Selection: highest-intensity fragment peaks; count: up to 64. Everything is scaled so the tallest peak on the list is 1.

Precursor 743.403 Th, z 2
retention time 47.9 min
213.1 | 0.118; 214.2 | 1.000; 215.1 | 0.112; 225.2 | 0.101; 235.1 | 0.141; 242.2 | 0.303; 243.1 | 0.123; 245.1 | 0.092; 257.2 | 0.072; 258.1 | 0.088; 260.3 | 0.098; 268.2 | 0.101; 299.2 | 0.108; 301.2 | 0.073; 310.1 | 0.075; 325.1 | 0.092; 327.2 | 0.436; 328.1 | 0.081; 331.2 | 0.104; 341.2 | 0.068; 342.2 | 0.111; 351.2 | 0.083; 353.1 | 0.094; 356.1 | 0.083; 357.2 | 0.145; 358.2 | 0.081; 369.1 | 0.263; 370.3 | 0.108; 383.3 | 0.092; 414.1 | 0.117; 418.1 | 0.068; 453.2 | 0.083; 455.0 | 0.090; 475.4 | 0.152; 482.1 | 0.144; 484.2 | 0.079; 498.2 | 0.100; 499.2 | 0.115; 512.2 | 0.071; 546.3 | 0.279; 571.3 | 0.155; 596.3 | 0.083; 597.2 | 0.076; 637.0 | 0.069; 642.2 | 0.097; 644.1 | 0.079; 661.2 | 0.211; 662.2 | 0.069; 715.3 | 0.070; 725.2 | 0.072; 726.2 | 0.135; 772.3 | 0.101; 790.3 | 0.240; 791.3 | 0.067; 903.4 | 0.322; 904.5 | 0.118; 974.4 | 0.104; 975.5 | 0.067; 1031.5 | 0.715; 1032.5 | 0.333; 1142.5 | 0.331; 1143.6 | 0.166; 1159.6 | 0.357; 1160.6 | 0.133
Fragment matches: 214.2 = b2 | 242.2 = y2-H2O | 260.3 = y2 | 299.2 = a3 | 310.1 = b3-NH3 | 327.2 = b3 | 331.2 = y3 | 418.1 = y4 | 455.0 = b4 | 475.4 = y5 | 484.2 = a5 | 512.2 = b5 | 546.3 = y6 | 637.0 = y13++ | 661.2 = y7 | 662.2 = y7 isotope | 772.3 = y8-H2O | 790.3 = y8 | 791.3 = y8 isotope | 903.4 = y9 | 904.5 = y9 isotope | 974.4 = y10 | 975.5 = y10 isotope | 1031.5 = y11 | 1032.5 = y11 isotope | 1142.5 = y12-NH3 | 1143.6 = y12-NH3 isotope | 1159.6 = y12 | 1160.6 = y12 isotope
Suggested sequence: NVIQGALEDAGSALK [99%]
Chemical formula: C63H108N18O23
Theoretical neutral mass: 1484.7835 Da
Matched intensity: 63%
Protein match: Small, acid-soluble spore protein J (sspJ, Q7WY58)
Protein's organism: Bacillus subtilis

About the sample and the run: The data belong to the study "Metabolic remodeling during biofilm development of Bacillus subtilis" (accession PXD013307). Sample: Bacillus subtilis subsp. subtilis NCIB 3610 = ATCC 6051 = DSM 10. Recorded for this sample: strain: NCIB 3610; material: pellicle biofilm cells; time: 32 h. The protein sample was treated with trypsin for digestion. Ion dissociation was performed by HCD. Expect fragment mass errors of up to 0.5 m/z.